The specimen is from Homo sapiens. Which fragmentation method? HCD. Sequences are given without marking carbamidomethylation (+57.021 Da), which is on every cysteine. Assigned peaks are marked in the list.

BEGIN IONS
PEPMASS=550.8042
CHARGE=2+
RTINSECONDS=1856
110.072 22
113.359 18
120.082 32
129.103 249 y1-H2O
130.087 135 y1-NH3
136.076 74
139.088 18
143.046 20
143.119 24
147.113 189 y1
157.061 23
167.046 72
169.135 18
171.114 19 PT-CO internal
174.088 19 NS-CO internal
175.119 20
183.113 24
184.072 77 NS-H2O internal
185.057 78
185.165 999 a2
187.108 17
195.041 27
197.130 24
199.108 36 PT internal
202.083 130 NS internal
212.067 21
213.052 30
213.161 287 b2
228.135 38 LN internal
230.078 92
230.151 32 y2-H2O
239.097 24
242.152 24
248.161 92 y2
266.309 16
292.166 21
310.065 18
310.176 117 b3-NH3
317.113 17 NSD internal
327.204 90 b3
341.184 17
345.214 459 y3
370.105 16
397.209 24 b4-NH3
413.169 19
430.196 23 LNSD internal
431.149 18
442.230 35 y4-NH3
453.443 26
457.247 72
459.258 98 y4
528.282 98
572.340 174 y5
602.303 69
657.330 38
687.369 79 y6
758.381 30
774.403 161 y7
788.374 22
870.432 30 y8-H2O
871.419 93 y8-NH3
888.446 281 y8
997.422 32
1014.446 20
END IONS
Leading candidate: VLNSDLNPTK [confident, 99%]
PTMs: none | Calculated monoisotopic mass: 1099.5873 Da | Mass error: +5.9 ppm | Backbone bonds with an ion: 8 of 9 | Organism: Homo sapiens | Observed mass: 1099.594 Da